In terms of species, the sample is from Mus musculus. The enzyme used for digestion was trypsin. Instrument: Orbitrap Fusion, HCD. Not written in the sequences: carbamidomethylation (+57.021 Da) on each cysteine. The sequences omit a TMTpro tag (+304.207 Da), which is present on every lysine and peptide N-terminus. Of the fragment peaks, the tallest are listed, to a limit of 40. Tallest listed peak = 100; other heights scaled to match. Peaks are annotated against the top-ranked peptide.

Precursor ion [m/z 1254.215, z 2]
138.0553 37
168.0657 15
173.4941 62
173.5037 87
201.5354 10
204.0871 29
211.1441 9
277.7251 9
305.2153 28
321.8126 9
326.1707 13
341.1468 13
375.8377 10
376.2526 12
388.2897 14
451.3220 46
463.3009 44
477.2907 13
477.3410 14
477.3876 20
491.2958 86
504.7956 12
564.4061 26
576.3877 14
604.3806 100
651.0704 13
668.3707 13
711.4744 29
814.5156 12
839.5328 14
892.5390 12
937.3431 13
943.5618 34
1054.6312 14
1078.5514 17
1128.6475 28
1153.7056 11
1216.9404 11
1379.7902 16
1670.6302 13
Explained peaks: 211.14 -> int(LP), 305.22 -> intact tag, 326.17 -> int(PEV), 341.15 -> int(NPE), 451.32 -> y1, 463.30 -> a1, 491.30 -> b1, 564.41 -> y2, 576.39 -> a2, 604.38 -> b2, 711.47 -> y3, 814.52 -> b4, 839.53 -> y4, 943.56 -> b5, 1054.63 -> y6, 1128.65 -> b7, 1153.71 -> y7, 1379.79 -> y9
Possible peptides:
  WLPLEANPEVTNQFLK | 99%
Molecular formula: C105[13C]14H185N23[15N]4O31
Theoretical neutral mass: 2506.4081 Da
Cleavages seen: 11 of 15
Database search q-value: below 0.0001
Precursor neutral mass: 2506.415 Da
Order not shown by the fragments: P3-L4, A6-N7, P8-E9, T11-N12